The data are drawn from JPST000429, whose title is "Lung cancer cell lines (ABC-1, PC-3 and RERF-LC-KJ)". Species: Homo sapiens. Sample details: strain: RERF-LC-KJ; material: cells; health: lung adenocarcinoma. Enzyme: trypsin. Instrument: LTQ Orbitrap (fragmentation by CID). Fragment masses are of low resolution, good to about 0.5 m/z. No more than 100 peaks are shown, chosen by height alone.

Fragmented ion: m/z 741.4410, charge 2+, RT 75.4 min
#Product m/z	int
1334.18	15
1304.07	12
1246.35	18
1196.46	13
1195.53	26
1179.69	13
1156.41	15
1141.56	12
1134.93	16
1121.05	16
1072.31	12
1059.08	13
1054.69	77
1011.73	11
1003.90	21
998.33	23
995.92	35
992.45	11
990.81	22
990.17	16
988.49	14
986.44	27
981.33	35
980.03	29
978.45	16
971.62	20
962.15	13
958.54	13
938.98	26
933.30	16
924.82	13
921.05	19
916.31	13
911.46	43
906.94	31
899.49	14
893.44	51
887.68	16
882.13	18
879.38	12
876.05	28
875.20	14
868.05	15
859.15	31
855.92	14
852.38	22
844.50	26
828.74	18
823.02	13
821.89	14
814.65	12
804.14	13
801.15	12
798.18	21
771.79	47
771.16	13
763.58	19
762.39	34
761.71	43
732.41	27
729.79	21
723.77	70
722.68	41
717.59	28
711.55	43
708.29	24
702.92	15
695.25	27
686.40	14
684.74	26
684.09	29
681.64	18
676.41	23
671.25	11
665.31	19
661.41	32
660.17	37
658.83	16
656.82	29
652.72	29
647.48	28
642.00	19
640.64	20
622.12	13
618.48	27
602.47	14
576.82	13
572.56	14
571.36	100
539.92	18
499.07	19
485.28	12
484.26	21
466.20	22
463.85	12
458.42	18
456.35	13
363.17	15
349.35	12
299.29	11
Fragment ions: y5 (571.36); y7 (771.79); y9 (971.62); y11 (1141.56); b7 (711.55); b9 (911.46); precursor-H2O++ (732.41); y5 M+1 (572.56)
Interpretation: ILNGLTVSIPGLER (very weak)